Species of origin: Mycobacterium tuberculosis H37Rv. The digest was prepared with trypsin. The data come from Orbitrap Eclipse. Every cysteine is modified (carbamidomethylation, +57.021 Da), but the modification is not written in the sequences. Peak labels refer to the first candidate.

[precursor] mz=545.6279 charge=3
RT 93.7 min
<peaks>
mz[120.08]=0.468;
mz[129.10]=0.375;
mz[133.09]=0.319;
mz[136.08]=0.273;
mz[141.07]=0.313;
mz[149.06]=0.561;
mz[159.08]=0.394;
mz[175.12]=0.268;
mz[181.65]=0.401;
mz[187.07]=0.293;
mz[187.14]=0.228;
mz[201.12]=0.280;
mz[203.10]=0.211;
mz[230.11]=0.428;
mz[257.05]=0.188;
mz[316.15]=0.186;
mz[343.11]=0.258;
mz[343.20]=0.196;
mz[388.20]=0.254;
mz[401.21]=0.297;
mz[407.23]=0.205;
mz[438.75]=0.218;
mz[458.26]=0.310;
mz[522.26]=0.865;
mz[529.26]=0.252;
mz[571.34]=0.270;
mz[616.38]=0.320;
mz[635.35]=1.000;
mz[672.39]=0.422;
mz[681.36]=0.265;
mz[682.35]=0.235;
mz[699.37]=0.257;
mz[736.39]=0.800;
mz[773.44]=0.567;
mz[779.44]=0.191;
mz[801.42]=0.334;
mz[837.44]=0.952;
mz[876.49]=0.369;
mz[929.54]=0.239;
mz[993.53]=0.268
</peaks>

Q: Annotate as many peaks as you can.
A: 407.23 y3 +M[Oxidation]IK, 522.26 y4 +D, 635.35 y5 +L, 736.39 y6 +T, 837.44 y7 +T, 993.53 y9 +GV, 187.07 b2 +GE, 529.26 b5 +TQI, 699.37 b7 +LG, 129.10 y1-H2O, 458.26 y4-CH4SO, 571.34 y5-CH4SO, 672.39 y6-CH4SO, 773.44 y7-CH4SO, 929.54 y9-CH4SO, 681.36 b7-H2O, 159.08 a2, 343.20 TQI internal

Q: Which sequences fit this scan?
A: GETQILGVTTLDM[Oxidation]IK
How sure: 0.99

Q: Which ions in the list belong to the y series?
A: y3, y4, y5, y6, y7 and y9.

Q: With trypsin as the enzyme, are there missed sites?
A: No site was missed.

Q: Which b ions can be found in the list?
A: b2, b5 and b7.